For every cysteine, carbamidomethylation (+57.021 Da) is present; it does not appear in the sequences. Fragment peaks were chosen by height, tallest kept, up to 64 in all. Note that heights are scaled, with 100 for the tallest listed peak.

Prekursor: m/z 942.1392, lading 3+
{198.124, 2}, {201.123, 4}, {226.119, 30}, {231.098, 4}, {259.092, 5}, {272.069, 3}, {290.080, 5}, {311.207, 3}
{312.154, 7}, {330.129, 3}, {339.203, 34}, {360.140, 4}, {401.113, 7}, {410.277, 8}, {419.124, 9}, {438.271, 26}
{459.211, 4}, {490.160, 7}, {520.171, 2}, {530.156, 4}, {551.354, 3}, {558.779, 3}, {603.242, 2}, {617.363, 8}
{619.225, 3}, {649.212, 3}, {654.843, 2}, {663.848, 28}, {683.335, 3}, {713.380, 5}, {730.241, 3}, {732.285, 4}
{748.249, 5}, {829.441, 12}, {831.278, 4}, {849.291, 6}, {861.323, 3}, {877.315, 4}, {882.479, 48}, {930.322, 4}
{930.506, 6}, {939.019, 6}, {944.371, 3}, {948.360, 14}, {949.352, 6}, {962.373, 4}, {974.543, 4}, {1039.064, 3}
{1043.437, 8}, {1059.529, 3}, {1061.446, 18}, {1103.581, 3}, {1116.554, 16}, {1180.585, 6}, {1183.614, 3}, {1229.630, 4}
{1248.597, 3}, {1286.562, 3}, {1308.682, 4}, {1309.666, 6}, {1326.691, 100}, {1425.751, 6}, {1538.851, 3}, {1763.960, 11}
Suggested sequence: VTEECEEAIPQLVPIGETPDKENVK
P(correct): 99%
Mods: only the fixed ones
Chemical formula: C121H198N30O45S
Precursor error: +3.9 ppm
Matched intensity: 85%
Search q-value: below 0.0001
Source protein: Ribosomal L1 domain-containing protein 1 (Rsl1d1, Q8BVY0)
Organism: Mus musculus
Order taken from the database: V1-T2, P10-Q11, E17-T18, P19-D20, K21-K25
What each peak is:
617.363: y5
829.441: y7 +PD
1059.529: y9 +ET
1116.554: y10 +G
558.779: y10^2+
1229.630: y11 +I
1326.691: y12 +P
663.848: y12^2+
1425.751: y13 +V
713.380: y13^2+
1538.851: y14 +L
1763.960: y16 +PQ
882.479: y16^2+
939.019: y17^2+ +I
974.543: y18^2+ +A
1039.064: y19^2+ +E
1103.581: y20^2+ +E
1183.614: y21^2+ +C
201.123: b2 +VT
459.211: b4 +EE
877.315: b7 +CEE
948.360: b8 +A
1061.446: b9 +I
1286.562: b11 +PQ
1308.682: y12-H2O
1309.666: y12-NH3
654.843: y12-H2O^2+
312.154: b3-H2O
1043.437: b9-H2O
198.124: int. PQ-CO
226.119: int. PQ
231.098: int. TE
259.092: int. EE
272.069: int. EC-H2O
290.080: int. EC
330.129: int. EEA
339.203: int. IPQ
360.140: int. TEE
401.113: int. EEC-H2O
419.124: int. EEC
438.271: int. PQLV
490.160: int. CEEA
520.171: int. TEEC
683.335: int. PDKENV

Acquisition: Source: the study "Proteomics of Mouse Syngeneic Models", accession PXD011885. Material from Mus musculus was analysed. The sample: strain: 4T1; tumor type: breast cancer; extract: membrane-enriched fraction. Digestion: trypsin. Acquisition details: instrument Q Exactive, fragmentation HCD.